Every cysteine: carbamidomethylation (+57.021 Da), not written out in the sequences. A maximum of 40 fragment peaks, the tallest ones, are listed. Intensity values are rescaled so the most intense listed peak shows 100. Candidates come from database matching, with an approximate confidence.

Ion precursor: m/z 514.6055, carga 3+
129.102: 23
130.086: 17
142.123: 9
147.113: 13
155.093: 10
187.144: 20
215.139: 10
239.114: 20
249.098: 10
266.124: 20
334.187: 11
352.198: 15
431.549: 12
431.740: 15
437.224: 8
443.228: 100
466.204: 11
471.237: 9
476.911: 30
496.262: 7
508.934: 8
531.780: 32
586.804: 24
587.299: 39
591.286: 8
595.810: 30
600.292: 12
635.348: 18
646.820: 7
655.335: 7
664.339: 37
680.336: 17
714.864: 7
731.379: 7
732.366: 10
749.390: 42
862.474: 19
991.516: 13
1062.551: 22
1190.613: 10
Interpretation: LTHQAEINSRTGSK 0.99
Modifications: none | Molecular formula: C63H108N22O23 | Theoretical neutral mass: 1540.7958 Da | Error: -0.7 ppm | Intensity explained: 88% | Backbone bonds with an ion: 9 of 13 | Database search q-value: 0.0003 | Source protein: Ankyrin repeat domain-containing protein 17 isoform X1 (LOC113496677, A0A7E5VUF2) | Protein's organism: Trichoplusia ni | Peptide ends: one end was not made by the enzyme | Order not fixed by the main ion series: S9-S13
Assigned peaks:
  129.102 y1-H2O
  130.086 y1-NH3
  147.113 y1
  187.144 a2
  215.139 b2
  239.114 int. TH
  266.124 int. HQ
  334.187 b3-H2O
  352.198 b3
  431.740 y8++
  443.228 y12+++
  466.204 int. HQAE
  476.911 y13+++
  496.262 y9++
  508.934 parent-NH3+++
  531.780 y10++
  586.804 y11-H2O++
  587.299 y11-NH3++
  595.810 y11++
  635.348 y6
  655.335 y12-H2O++
  664.339 y12++
  680.336 b6
  714.864 y13++
  731.379 y7-H2O
  732.366 y7-NH3
  749.390 y7
  862.474 y8
  991.516 y9
  1062.551 y10
  1190.613 y11

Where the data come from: The sample was obtained from Trichoplusia ni. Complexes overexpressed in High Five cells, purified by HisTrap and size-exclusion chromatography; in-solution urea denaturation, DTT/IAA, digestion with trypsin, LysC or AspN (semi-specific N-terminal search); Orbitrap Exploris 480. Experimental condition: strain: High Five cells; material: purified recombinant human UBR4/KCMF1/CALM1 complex with copurified insect proteins; extract: HisTrap affinity and size-exclusion purification. Peptides were generated by digestion with trypsin. The mass spectrometer used was Orbitrap Exploris 480, with HCD as the fragmentation method.